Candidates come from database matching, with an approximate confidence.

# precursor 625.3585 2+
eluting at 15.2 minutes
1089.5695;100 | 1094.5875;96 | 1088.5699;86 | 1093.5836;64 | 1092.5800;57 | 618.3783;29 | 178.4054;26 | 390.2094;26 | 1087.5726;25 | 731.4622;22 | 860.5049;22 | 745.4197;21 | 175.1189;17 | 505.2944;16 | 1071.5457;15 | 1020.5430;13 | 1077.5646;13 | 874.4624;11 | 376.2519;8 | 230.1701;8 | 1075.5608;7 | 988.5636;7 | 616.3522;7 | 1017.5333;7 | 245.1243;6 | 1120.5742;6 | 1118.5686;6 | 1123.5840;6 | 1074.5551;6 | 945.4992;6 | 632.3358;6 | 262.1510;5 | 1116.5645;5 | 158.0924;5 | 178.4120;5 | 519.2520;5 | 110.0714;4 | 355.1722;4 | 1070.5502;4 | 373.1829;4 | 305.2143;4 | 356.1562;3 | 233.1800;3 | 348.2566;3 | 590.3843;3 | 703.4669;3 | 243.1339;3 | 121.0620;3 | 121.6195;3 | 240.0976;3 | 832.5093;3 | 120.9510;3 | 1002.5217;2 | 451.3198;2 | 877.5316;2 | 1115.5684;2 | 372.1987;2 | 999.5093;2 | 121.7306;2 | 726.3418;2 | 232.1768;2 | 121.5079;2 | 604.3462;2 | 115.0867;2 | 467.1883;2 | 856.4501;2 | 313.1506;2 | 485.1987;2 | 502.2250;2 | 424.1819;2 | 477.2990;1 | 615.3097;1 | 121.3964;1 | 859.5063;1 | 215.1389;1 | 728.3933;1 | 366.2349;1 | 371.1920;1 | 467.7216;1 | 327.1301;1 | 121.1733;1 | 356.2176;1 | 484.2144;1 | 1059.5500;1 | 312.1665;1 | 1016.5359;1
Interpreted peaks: 175.1189 [y1+] | 262.1510 [y2+] | 390.2094 [y3+] | 519.2520 [y4+] | 632.3358 [y5+] | 745.4197 [y6+] | 874.4624 [y7+] | 376.2519 [b1+] | 505.2944 [b2+] | 618.3783 [b3+] | 731.4622 [b4+] | 860.5049 [b5+] | 988.5636 [b6+] | 158.0924 [y1-NH3+] | 245.1243 [y2-NH3+] | 372.1987 [y3-H2O+] | 373.1829 [y3-NH3+] | 502.2250 [y4-NH3+] | 615.3097 [y5-NH3+] | 728.3933 [y6-NH3+] | 856.4501 [y7-H2O+] | 348.2566 [a1+] | 477.2990 [a2+] | 590.3843 [a3+] | 703.4669 [a4+] | 832.5093 [a5+] | 616.3522 [precursor-H2O++] | 356.2176 [internal-ELL] | 371.1920 [internal-LEQ] | 305.2143 [tag ion]
Peptide: (+304.21)-AELLEQSR (0.99)
Formula: C47[13C]7H93N13[15N]2O18 | Theoretical neutral mass: 1248.6999 Da | Intensity explained: 28% | Bond coverage: 7 of 7 | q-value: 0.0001 | Protein match: NEDD4-binding protein 1 (N4BP1, O75113) | Taxon: Homo sapiens | Stretches of unproven order: none

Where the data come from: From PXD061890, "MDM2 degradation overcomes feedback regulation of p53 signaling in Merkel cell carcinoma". The material is from Homo sapiens. The digest was prepared with trypsin. The instrument in this experiment was Orbitrap Fusion Lumos; ions were fragmented by HCD.